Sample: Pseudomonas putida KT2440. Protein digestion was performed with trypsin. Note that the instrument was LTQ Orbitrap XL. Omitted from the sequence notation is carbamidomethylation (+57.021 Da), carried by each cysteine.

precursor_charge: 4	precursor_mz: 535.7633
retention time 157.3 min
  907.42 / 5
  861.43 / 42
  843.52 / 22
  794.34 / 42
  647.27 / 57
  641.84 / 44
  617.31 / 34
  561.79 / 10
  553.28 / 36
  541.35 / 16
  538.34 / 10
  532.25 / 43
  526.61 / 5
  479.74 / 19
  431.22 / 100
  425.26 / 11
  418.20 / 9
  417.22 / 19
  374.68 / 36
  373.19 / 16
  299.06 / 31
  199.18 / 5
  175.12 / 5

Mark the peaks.
175.12 y1 +R, 418.20 y4 +GGE, 532.25 y5 +N, 647.27 y6 +D, 794.34 y7 +F, 907.42 y8 +L, 374.68 b6 2+, 861.43 b7 +I, 431.22 b7 2+, 479.74 b8 2+ +P, 553.28 b9 2+ +F, 617.31 b10 2+ +Q, 373.19 int. PFQ

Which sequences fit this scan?
* RQDHPNIPFQLFDNGGER - 0.99

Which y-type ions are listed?
y1, y4, y5, y6, y7 and y8.